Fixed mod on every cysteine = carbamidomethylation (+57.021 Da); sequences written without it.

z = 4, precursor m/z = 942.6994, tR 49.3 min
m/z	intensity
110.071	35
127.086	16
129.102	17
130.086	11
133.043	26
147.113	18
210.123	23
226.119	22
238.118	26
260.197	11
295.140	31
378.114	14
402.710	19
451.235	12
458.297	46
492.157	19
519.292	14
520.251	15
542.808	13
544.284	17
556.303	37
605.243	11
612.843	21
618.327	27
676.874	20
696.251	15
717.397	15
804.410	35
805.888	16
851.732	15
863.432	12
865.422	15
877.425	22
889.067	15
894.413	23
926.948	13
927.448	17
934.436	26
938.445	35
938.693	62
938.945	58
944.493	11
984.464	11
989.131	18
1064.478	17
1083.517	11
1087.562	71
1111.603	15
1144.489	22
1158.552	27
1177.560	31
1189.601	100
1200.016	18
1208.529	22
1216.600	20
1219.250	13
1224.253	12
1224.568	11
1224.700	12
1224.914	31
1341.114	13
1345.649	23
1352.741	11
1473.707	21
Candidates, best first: {"PQSPQQRPPLLQQCCN(-17.03)ELHQEEPLCVCPTLK": 0.15, "PQSPQQRPPLLQQ(-17.03)CCNELHQEEPLCVCPTLK": 0.10, "PQSPQQRPPLLQ(-17.03)QCCNELHQEEPLCVCPTLK": 0.05, "another sequence or form": 0.70}
These differ only in where the modification sits.
Precursor neutral mass: 3766.768 Da
Explained peaks for the leading candidate: 147.113 y_1; 260.197 y_2; 458.297 y_4; 618.327 y_5; 717.397 y_6; 877.425 y_7; 1087.562 y_9; 544.284 y_9²⁺; 1216.600 y_10; 1345.649 y_11; 1473.707 y_12; 805.888 y_13²⁺; 926.948 y_15²⁺; 1224.253 y_30³⁺; 226.119 b_2; 1341.114 b_22²⁺; 894.413 b_22³⁺; 129.102 y_1-H2O; 130.086 y_1-NH3; 295.140 b_3-H2O; 520.251 b_5-H2O; 804.410 b_7-H2O; 402.710 b_7-H2O²⁺; 451.235 b_8-H2O²⁺; 1111.603 b_10-H2O; 556.303 b_10-H2O²⁺; 612.843 b_11-H2O²⁺; 1352.741 b_12-H2O; 676.874 b_12-H2O²⁺; 938.445 prec-NH3⁴⁺; 110.071 immonium H; 133.043 immonium C(cam); 927.448 y_15²⁺ M+1; 938.693 prec-NH3⁴⁺ M+1; 938.945 prec-NH3⁴⁺ M+2

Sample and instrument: Conditions of this sample: organism: Brassica napus; material: rapeseed protein isolate; extract: alkaline extraction, acid precipitation, soluble at pH 7.2, ultrafiltration 3 kDa. Digestion was done with trypsin. Fragmentation by HCD; spectra measured on Orbitrap Exploris 480.